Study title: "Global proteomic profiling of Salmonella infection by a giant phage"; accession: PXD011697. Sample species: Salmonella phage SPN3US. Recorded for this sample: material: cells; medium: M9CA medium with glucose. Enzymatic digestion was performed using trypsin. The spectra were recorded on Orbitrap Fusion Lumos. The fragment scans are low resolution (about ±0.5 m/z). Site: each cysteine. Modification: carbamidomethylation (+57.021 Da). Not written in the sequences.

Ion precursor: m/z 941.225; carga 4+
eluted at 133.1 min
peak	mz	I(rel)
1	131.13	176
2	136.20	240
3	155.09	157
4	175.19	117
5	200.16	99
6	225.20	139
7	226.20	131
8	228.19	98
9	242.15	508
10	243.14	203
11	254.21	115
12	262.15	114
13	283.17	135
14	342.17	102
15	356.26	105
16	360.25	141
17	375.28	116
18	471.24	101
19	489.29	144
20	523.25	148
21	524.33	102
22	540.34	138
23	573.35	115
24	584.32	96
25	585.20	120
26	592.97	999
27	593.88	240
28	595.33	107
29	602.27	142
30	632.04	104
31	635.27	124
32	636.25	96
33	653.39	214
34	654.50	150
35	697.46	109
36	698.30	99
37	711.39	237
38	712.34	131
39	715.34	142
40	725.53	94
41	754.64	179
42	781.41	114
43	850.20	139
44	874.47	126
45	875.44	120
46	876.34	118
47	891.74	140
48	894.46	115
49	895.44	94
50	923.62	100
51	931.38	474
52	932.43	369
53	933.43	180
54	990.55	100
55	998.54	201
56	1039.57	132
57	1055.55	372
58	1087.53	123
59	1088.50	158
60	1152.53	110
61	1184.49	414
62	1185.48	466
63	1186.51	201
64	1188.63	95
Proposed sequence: LQPGQGAEIADTVIQNLLM[+15.9949]NLNVEPGVGYSTYGQR (confidence 90%)
Calculated mass: 3760.8730 Da; Source protein: Uncharacterized protein (SPN3US_0223, G5DEW6); Species: Salmonella phage; Residues the ladder does not order: L1-Q2, P3-E8, A10-I14, Q15-E24, G26-V27, S30-T31, G33-Q34
Assignments: y1 +R = 175.19, y3 +GQ = 360.25, y4 +Y = 523.25, y4++ = 262.15, y6 +ST = 711.39, y6++ = 356.26, y7 +Y = 874.47, y8 +G = 931.38, y10 +GV = 1087.53, y11 +P = 1184.49, y11++ = 592.97, y21++ = 1185.48, b2 +LQ = 242.15, b8 = 781.41, b9 +I = 894.46, y3-H2O = 342.17, b7-NH3 = 635.27, imm. Y = 136.20, y6 13C = 712.34